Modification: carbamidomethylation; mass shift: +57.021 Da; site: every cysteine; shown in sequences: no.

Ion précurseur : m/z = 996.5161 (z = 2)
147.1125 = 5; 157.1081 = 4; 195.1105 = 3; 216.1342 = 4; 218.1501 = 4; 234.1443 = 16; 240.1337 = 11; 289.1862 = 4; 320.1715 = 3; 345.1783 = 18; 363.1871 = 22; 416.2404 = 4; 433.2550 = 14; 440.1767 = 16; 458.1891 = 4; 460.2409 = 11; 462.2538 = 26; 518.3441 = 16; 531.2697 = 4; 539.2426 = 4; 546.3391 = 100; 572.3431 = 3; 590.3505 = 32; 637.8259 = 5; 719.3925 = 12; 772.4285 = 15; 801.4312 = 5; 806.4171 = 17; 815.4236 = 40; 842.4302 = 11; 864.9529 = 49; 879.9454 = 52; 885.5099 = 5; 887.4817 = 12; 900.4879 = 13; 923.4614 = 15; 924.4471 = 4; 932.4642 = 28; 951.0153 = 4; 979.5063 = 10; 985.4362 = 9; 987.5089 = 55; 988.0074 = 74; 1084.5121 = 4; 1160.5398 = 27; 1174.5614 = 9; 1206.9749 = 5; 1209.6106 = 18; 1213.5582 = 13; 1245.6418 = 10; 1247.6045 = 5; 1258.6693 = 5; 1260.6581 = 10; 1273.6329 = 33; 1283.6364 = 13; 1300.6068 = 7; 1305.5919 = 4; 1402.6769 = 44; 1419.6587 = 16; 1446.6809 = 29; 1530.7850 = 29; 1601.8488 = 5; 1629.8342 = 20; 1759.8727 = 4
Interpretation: RYLIPEQCNVEKVESK
Conf.: 99%
Mods: only the fixed ones
Chemical formula: C86H142N24O28S
Matched intensity: 66%
Bonds covered: 12 of 15
Source protein: SHSP domain-containing protein (100118132, A0A7M7G6A0)
Organism: Nasonia vitripennis
Neutral mass: 1991.018 Da
Order not shown by the fragments: R1-Y2, P5-E6, C8-N9
Fragment assignments: 147.1125 y1; 234.1443 y2; 363.1871 y3; 462.2538 y4; 590.3505 y5; 719.3925 y6; 1446.6809 y12; 320.1715 b2; 433.2550 b3; 546.3391 b4; 772.4285 b6; 900.4879 b7; 1174.5614 b9; 1273.6329 b10; 1402.6769 b11; 1629.8342 b13; 815.4236 b13^2; 879.9454 b14^2; 923.4614 b15^2; 216.1342 y2-18; 345.1783 y3-18; 572.3431 y5-18; 801.4312 y7-17; 806.4171 b13-18^2; 518.3441 a4; 1245.6418 a10; 1601.8488 a13; 987.5089 p-18^2; 988.0074 p-17^2

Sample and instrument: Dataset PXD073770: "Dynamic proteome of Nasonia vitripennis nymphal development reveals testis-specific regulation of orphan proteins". Taxonomy: Nasonia vitripennis. Digestion was done with trypsin. Acquisition was done on Q Exactive HF.